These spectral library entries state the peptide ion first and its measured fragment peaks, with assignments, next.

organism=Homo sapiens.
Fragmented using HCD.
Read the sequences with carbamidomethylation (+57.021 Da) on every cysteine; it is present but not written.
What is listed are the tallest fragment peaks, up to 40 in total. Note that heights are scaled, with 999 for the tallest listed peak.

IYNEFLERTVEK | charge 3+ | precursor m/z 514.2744
102.055 122 immonium E
104.053 126
119.049 131
120.081 367 immonium F
129.102 403 y1-H2O
130.065 124
130.086 326 y1-NH3
136.076 999 immonium Y
143.118 202
147.113 544 y1
159.091 96
173.129 60 TV-CO internal
185.128 94
187.089 92
201.123 101 TV internal
204.134 59
216.098 127 NE-CO internal
226.118 167
241.134 178
244.093 184 NE internal
249.160 563 a2
258.140 83
258.160 204
261.086 57
276.155 128 y2
277.155 138 b2
278.113 107 YN internal
316.202 174
511.288 173 y8^2
566.802 133 y9-H2O^2
575.811 191 y9^2
624.319 114 b10-H2O^2
627.809 145
632.830 748 y10^2
686.349 118
714.362 710 y11^2
761.419 87 y6
874.489 172
989.489 62
1021.566 206 y8
P(correct): 0.99

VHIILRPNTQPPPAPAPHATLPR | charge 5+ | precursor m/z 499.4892
101.071 250 immonium Q
102.055 173
110.071 342 immonium H
120.080 577
129.101 183
132.101 159
136.075 280
137.116 366
141.102 252 PA-CO internal
143.117 267
146.063 183
166.061 217
166.085 330
168.014 173
169.096 350 PA internal
173.128 184
220.106 166
235.117 156 PH internal
237.134 693 b2
295.141 169
347.703 218 y6^2
350.217 251 b3
395.267 193
396.228 773 y7^2
480.273 677 y9^2
515.793 225 y10^2
522.818 213 b9^2
531.335 356
552.293 155
557.339 338 y5
564.319 296 y11^2
586.846 999 b10^2
608.306 227
612.845 315 y12^2
649.352 193
651.358 190
791.450 413 y7
824.461 231
936.560 195
959.529 206
P(correct): 0.99

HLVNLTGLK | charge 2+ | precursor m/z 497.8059
72.081 275 immonium V
84.081 142 immonium K-NH3
86.097 462 immonium L/I
110.072 999 immonium H
129.102 193 y1-H2O
130.086 130 y1-NH3
138.066 97
147.113 252 y1
157.133 33
178.134 47
200.139 49 NL-CO internal
223.155 512 a2
228.134 60 NL internal
251.150 484 b2
260.197 42 y2
291.166 52
317.218 99 y3
327.203 54 LVN internal
330.695 59 b6-H2O^2
332.207 65 b3-H2O
350.219 40 b3
359.205 35 b7-H2O^2
365.192 41
418.265 76 y4
464.261 49 b4
478.276 92
488.798 37 precursor-H2O^2
505.264 36
531.350 37 y5
577.346 92 b5
645.394 72 y6
676.412 31
677.416 34
699.342 50
700.342 54
717.398 31 b7-H2O
735.414 90 b7
744.461 364 y7
813.422 33
857.545 193 y8
P(correct): 0.99